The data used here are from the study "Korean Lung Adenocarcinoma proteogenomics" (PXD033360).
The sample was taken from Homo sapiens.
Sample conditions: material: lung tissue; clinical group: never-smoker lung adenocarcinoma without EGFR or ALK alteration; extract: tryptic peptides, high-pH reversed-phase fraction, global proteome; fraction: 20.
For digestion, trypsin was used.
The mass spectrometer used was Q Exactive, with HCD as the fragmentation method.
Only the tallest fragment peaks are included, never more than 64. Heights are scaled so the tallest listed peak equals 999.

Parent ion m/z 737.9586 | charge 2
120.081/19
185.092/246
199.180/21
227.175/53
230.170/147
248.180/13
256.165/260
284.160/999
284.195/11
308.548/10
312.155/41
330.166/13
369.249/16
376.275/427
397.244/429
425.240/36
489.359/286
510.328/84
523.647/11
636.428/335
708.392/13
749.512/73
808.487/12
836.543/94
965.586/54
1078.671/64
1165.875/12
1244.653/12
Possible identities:
1. (+42.01)-AAVILESIFLK(+229.16) 0.99
Modified residues: acetylation on the N-terminus and a TMT 6/10/11-plex tag on K11; Calculated mass: 1473.9010 Da; Matched intensity: 97%; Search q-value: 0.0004; Source protein: Tyrosine-protein kinase BTK (BTK, Q06187); Position in protein: 2-12; Taxon: Homo sapiens; Order not shown by the fragments: A1-A2
Ion assignments:
120.081/19 imm. F
185.092/246 b2
199.180/21 IL-CO internal
227.175/53 IL internal
230.170/147 intact tag
248.180/13 ?
256.165/260 a3
284.160/999 b3
284.195/11 AVI internal
308.548/10 ?
312.155/41 LES-H2O internal
330.166/13 LES internal
369.249/16 a4
376.275/427 y1
397.244/429 b4
425.240/36 ?
489.359/286 y2
510.328/84 b5
523.647/11 ?
636.428/335 y3
708.392/13 b7-H2O
749.512/73 y4
808.487/12 ?
836.543/94 y5
965.586/54 y6
1078.671/64 y7
1165.875/12 ?
1244.653/12 ?